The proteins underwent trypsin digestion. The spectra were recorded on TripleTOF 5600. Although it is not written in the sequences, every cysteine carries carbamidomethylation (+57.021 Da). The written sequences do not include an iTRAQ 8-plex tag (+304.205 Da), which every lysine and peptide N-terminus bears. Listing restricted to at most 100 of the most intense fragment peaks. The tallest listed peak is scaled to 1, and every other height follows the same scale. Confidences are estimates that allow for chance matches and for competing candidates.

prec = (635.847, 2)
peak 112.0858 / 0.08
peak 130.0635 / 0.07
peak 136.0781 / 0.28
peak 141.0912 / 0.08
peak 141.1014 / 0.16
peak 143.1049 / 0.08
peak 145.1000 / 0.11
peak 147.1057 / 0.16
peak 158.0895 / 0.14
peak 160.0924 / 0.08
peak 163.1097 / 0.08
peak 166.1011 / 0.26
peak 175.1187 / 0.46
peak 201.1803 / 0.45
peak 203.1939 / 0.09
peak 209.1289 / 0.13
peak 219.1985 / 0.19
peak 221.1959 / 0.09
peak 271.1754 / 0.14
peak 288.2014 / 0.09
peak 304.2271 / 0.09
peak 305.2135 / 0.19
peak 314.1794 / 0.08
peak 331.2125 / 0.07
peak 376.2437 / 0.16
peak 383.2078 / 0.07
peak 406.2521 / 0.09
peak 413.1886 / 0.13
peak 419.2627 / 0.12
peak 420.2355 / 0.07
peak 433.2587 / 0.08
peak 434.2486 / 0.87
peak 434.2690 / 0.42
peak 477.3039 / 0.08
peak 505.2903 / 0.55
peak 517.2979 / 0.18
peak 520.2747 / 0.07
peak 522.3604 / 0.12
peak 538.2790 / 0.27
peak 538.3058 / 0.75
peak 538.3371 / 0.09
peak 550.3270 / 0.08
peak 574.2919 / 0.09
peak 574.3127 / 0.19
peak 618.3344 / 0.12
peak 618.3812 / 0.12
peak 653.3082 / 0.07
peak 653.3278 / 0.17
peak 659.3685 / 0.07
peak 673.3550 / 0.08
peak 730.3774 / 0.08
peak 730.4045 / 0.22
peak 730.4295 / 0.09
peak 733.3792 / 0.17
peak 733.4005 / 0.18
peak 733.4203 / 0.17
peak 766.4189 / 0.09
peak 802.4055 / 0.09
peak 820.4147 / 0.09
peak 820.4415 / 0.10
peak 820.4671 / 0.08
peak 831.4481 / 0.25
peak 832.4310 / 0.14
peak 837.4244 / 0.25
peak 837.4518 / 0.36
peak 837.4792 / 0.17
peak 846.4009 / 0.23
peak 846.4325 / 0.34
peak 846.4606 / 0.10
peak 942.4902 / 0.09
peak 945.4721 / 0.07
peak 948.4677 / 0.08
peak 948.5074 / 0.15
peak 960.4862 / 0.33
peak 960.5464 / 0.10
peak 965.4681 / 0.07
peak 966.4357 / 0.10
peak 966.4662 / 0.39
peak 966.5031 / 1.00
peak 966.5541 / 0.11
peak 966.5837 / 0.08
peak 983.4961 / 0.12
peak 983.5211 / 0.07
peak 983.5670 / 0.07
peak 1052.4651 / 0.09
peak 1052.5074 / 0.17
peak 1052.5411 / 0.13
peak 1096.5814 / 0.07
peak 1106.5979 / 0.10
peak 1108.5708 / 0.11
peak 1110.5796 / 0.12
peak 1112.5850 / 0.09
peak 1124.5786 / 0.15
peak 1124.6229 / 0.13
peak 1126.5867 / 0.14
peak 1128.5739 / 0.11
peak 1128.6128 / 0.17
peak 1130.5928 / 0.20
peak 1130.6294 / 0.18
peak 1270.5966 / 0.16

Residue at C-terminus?
Residue: arginine (R).

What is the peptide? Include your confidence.
EAIDSYIR, confident

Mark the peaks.
Imm-R-NH3	112.0858
Imm-Y	136.0781
y1-NH3+	158.0895
y1+	175.1187
y2-NH3+	271.1754
y2+	288.2014
whole tag	305.2135
y3-H2O+	433.2587
b1+	434.2486
a2+	477.3039
b2+	505.2903
y4+	538.3058
b3+	618.3812
y5+	653.3278
b4+	733.4005
y6+	766.4189
y7-NH3+	820.4147
b5+	820.4415
y7+	837.4518
b6+	983.4961
b7+	1096.5814

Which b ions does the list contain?
b1, b2, b3, b4, b5, b6 and b7.

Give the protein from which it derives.
Clathrin heavy chain (CLTCL1, A0ABI8A1B6), residues 1123 to 1130.

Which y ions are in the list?
y1, y2, y4, y5, y6 and y7.